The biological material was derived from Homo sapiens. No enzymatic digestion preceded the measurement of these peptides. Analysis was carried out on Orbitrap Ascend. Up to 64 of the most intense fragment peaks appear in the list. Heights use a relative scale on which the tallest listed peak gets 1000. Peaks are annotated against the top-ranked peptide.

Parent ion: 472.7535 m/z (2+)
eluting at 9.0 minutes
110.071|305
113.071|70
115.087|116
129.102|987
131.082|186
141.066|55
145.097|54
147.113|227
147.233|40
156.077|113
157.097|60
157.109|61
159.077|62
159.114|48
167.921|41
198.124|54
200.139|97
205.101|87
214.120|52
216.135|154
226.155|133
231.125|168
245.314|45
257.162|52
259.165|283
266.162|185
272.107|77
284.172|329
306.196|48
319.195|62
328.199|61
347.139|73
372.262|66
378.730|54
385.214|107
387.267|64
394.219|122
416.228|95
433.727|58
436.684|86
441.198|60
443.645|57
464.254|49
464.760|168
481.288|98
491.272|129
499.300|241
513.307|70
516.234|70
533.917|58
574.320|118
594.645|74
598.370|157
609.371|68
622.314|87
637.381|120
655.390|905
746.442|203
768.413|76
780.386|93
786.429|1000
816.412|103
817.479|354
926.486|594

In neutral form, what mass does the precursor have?
943.492 Da; that is (m/z − 1.00728) times 2.

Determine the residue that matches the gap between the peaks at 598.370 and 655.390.
The match is glycine (G): gap 57.020, residue mass 57.021.

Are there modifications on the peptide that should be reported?
None to report.

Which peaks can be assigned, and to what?
147.113 y1 +K, 284.172 y2 +H, 499.300 y4 +SK, 598.370 y5 +V, 655.390 y6 +G, 328.199 y6++, 786.429 y7 +M, 159.077 b2 +GT, 347.139 b4 +MG, 129.102 y1-H2O, 266.162 y2-H2O, 481.288 y4-H2O, 637.381 y6-H2O, 319.195 y6-H2O++, 768.413 y7-H2O, 141.066 b2-H2O, 272.107 b3-H2O, 780.386 b8-H2O, 131.082 a2, 157.097 int. GV, 198.124 int. SK-H2O, 216.135 int. SK, 110.071 imm H

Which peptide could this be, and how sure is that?
GTMGVSKHK (prob. 99%)
Probable co-eluting peptide: KASSSLPKK (2+, m/z 473.29): 200.139 b2, 372.262 y3, 574.320 b6, 746.442 y7, 817.479 y8